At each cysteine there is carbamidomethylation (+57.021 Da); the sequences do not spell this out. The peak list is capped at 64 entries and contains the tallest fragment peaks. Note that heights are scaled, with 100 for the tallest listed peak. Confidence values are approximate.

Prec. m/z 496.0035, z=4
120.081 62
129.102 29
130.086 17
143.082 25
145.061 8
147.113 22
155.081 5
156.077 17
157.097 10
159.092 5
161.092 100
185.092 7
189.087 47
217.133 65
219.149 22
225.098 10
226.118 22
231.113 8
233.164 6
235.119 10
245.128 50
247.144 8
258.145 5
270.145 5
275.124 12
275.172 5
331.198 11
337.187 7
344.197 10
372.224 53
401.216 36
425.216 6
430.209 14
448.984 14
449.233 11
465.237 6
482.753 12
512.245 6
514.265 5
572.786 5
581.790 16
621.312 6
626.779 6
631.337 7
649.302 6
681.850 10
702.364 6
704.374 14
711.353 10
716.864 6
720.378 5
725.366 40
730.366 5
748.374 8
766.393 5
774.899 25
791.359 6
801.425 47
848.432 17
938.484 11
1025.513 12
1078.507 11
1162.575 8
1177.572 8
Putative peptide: TSPFVSTVHSHPGFQPQK
Conf.: very high, 99%
Other contenders: none
Mods: none
Calculated mass: 1979.9854 Da
Precursor mass error: -0.2 ppm
Cleavages seen: 13 of 17
Protein's organism: Trichoplusia ni
Observed mass: 1979.985 Da
Identified fragments: imm F at 120.081, y1-H2O+ at 129.102, y1-NH3+ at 130.086, y1+ at 147.113, PG internal at 155.081, SP-CO internal at 157.097, a2+ at 161.092, SP internal at 185.092, b2+ at 189.087, PF-CO internal at 217.133, FV-CO internal at 219.149, HS internal at 225.098, QP internal at 226.118, HP internal at 235.119, PF internal at 245.128, FV internal at 247.144, a3+ at 258.145, y2+ at 275.172, PFV internal at 344.197, y3+ at 372.224, y7++ at 401.216, STVH internal at 425.216, PGFQ internal at 430.209, y16++++ at 448.984, y16++++ M+1 at 449.233, b5-H2O+ at 514.265, y10-H2O++ at 572.786, y10++ at 581.790, y12++ at 681.850, y6+ at 704.374, y13++ at 725.366, y14-NH3++ at 766.393, y14++ at 774.899, y7+ at 801.425, y15++ at 848.432, y8+ at 938.484, y9+ at 1025.513, y10+ at 1162.575

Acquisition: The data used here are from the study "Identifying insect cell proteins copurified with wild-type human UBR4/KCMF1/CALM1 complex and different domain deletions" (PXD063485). organism=Trichoplusia ni. Conditions of this sample: strain: High Five cells; material: purified recombinant human UBR4/KCMF1/CALM1 complex with copurified insect proteins; extract: HisTrap affinity and size-exclusion purification. Digest: trypsin. Spectra from Orbitrap Exploris 480, fragmentation method HCD.